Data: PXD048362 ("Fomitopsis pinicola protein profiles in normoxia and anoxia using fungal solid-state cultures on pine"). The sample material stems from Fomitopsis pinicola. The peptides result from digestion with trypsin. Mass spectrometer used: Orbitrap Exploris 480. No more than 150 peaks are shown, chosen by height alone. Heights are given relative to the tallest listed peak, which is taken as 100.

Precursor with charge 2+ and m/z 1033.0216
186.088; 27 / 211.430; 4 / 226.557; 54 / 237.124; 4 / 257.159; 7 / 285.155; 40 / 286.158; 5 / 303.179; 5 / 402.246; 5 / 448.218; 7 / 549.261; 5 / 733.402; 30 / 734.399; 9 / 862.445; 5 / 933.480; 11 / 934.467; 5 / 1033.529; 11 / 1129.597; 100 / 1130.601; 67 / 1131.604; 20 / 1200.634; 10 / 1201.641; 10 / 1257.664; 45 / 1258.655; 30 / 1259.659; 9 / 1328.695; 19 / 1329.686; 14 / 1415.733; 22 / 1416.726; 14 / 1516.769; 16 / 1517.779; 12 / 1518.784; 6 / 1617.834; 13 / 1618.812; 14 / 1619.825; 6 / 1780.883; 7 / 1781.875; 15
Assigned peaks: 186.088 b2, 257.159 a3, 285.155 b3, 286.158 b3 13C, 303.179 y2, 402.246 y3, 448.218 b4, 549.261 b5, 733.402 y6, 734.399 y6 13C, 862.445 y7, 933.480 y8, 1129.597 y10, 1130.601 y10 13C, 1131.604 y10 13C2, 1200.634 y11, 1201.641 y11 13C, 1257.664 y12, 1328.695 y13, 1415.733 y14, 1416.726 y14 13C, 1516.769 y15, 1517.779 y15 13C, 1518.784 y15 13C2, 1617.834 y16, 1780.883 y17, 1781.875 y17 13C
Ranked matches:
#1 NAVYTTSAGAPVAEPYAVQR 0.99
Chemical formula: C91H141N25O30
Calculated monoisotopic mass: 2064.0276 Da
Precursor error: +0.5 ppm
Backbone bonds with an ion: 14 of 19
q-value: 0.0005
Neutral mass: 2064.029 Da
Cleavage: one end was not made by the enzyme